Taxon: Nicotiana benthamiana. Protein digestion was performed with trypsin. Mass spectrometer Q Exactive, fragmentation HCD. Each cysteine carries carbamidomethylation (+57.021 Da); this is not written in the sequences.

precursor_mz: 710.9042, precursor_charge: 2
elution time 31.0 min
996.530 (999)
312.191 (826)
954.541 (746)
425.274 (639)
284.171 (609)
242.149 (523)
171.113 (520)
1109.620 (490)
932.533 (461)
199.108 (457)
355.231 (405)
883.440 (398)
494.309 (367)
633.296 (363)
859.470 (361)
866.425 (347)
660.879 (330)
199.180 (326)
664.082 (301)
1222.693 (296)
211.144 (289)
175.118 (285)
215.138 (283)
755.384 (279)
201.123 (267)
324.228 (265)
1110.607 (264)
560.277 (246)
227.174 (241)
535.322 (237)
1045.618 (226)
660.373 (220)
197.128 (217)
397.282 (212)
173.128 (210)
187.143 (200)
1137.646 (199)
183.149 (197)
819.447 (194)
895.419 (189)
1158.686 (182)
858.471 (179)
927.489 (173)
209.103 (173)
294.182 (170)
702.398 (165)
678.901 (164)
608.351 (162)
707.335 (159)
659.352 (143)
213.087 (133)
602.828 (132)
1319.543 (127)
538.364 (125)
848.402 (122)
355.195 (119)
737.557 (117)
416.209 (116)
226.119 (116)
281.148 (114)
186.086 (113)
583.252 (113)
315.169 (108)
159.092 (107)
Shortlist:
  TPLLLQM[+15.9949]NPIHK (0.99)
Error: +2.1 ppm | Observed mass: 1419.794 Da
Fragment ions:
171.113	a2
183.149	internal PL-CO
199.108	b2
199.180	internal LL-CO
211.144	internal PL
227.174	internal LL
242.149	internal LQ
284.171	y2
294.182	b3-H2O
312.191	b3
324.228	internal PLL
355.231	internal LLQ
397.282	a4
425.274	b4
494.309	y4
538.364	b5
608.351	y5
660.373	y11^2
660.879	y11^2 isotope
678.901	p-CH4SO^2
702.398	p-NH3^2
755.384	y6
819.447	y7-CH4SO
866.425	y7-NH3
883.440	y7
927.489	b8
932.533	y8-CH4SO
996.530	y8
1045.618	y9-CH4SO
1109.620	y9
1137.646	b10
1222.693	y10